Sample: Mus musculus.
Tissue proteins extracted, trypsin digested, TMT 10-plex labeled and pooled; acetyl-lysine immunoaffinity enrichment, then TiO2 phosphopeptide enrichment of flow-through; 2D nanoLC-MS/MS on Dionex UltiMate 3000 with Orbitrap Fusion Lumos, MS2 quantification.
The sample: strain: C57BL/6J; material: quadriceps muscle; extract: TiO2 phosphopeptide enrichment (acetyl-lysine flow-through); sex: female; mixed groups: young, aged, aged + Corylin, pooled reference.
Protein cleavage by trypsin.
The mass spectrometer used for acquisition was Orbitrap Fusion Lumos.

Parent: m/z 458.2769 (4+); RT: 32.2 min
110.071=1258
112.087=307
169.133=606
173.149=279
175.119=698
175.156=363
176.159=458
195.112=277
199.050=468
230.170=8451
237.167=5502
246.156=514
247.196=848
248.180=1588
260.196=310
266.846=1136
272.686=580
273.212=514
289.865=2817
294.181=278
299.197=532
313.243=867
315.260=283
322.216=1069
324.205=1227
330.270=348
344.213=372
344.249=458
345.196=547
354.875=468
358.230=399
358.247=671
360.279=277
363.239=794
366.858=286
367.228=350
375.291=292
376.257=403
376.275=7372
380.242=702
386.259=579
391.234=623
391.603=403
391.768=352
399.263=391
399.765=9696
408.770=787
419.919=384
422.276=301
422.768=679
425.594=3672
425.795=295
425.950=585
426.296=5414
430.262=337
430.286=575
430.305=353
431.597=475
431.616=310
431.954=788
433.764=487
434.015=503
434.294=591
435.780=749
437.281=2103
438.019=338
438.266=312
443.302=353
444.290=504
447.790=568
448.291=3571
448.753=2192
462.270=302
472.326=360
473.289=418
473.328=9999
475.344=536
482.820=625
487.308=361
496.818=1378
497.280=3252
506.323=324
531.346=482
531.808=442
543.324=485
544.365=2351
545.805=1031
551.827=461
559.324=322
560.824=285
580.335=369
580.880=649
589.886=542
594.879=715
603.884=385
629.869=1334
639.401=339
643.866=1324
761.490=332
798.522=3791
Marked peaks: {"y1 +K[TMT6plex]": 376.275, "y2 +P": 473.328, "y2²⁺": 237.167, "y3 +A": 544.365, "y3²⁺": 272.686, "y4²⁺ +V": 322.216, "b1 +[TMT6plex]-Q": 358.230, "b2²⁺ +K[TMT6plex]": 358.247, "b3²⁺ +T[Phospho]": 448.753, "b4²⁺ +P": 497.280, "b5²⁺ +P": 545.805, "b7²⁺ +PV": 643.866, "b3-H3PO4": 798.522, "b3-H3PO4²⁺": 399.765, "b4-H3PO4²⁺": 448.291, "b5-H3PO4²⁺": 496.818, "b7-H3PO4²⁺": 594.879, "int PP": 195.112, "int PPV": 294.181, "int PPPV": 391.234, "int PPPVA": 462.270, "int PPPVAP": 559.324, "intact tag": 230.170}
Call: [TMT6plex]-QK[TMT6plex]T[Phospho]PPPVAPK[TMT6plex]
Estimated confidence: 0.99
Close rivals: none
Modifications: a TMT 6/10/11-plex tag on the N-terminus, a TMT 6/10/11-plex tag on K2, phosphorylation on T3 and a TMT 6/10/11-plex tag on K10; Formula: C73[13C]12H144N16[15N]3O22P; Calculated mass: 1829.0785 Da; Matched intensity: 55%; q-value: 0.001; Organism: Mus musculus; Precursor neutral mass: 1829.078 Da; Residues the ladder does not order: none